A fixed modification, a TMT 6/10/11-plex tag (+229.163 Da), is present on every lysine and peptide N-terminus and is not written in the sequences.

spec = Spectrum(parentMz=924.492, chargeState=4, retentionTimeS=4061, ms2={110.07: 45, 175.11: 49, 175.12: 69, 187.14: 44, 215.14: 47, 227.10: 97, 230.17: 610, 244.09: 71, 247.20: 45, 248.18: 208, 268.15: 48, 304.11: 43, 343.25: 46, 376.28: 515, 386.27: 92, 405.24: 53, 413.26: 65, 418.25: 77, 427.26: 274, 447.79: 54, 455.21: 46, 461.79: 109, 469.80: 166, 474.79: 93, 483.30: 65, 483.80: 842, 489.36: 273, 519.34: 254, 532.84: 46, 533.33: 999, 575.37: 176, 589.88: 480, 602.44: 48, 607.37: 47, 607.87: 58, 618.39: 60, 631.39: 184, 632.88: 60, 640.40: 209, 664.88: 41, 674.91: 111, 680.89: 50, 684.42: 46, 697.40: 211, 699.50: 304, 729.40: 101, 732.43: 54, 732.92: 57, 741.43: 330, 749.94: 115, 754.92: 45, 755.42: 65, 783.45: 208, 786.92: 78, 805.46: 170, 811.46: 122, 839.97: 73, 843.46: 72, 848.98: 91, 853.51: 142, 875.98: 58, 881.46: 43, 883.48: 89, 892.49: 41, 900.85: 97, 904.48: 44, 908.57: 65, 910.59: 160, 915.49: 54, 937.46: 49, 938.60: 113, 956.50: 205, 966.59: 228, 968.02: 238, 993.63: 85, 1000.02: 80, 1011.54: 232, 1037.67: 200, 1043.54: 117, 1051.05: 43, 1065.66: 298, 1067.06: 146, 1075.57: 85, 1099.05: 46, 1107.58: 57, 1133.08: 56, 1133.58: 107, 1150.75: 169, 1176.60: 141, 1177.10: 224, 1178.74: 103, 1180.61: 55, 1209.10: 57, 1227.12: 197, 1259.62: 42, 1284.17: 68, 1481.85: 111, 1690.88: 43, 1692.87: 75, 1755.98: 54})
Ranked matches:
- RPTPATLVLTSDQSSPEIDEDRM[Oxidation]PNPLLK	confident, 99%
PTMs: oxidation on M23; Chemical formula: C154[13C]8H270N40[15N]2O53S; Monoisotopic mass: 3693.9653 Da; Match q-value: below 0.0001; Protein match: Protein phosphatase 1 regulatory subunit 1A (PPP1R1A, A0A3Q2HRU2); Organism: Equus caballus; Measured neutral mass: 3693.939 Da
Peak identities: 187.14: internal TL-CO; 215.14: internal TL; 227.10: internal PE; 230.17: cleaved tag; 244.09: internal DQ; 304.11: internal TSD; 376.28: y1; 386.27: b1; 405.24: y8^3; 418.25: b6-H2O^2; 427.26: b6^2; 455.21: internal PEID; 474.79: b7-H2O^2; 483.80: b7^2; 489.36: y2; 533.33: b8^2; 575.37: y8-CH4SO^2; 589.88: b9^2; 602.44: y3; 607.37: y8^2; 607.87: y8^2 iso1; 631.39: b10-H2O^2; 632.88: y9-CH4SO^2; 640.40: b10^2; 664.88: y9^2; 674.91: b11-H2O^2; 697.40: y10-CH4SO^2; 699.50: y4; 729.40: y10^2; 732.43: b12-H2O^2; 732.92: b12-H2O^2 iso1; 741.43: b12^2; 754.92: y11-CH4SO^2; 755.42: y11-CH4SO^2 iso1; 786.92: y11^2; 805.46: b13^2; 811.46: y12-CH4SO^2; 839.97: b14-H2O^2; 843.46: y12^2; 848.98: b14^2; 853.51: b6; 883.48: b15-H2O^2; 892.49: b15^2; 910.59: y6; 938.60: a7; 956.50: y14^2; 966.59: b7; 968.02: y15-CH4SO^2; 993.63: y7-CH4SO; 1000.02: y15^2; 1011.54: y16-CH4SO^2; 1037.67: a8; 1043.54: y16^2; 1065.66: b8; 1099.05: y17-NH3^2; 1150.75: a9; 1178.74: b9; 1481.85: b12

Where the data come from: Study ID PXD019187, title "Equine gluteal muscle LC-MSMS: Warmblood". Taxon: Equus caballus. The sample: strain: Warmblood; material: gluteus medius muscle; mixed groups: myofibrillar myopathy and control horses in one TMT10 set; extract: RIPA buffer protein extract, tryptic peptides. Enzyme used for proteolysis: trypsin. Acquisition was done on Q Exactive HF.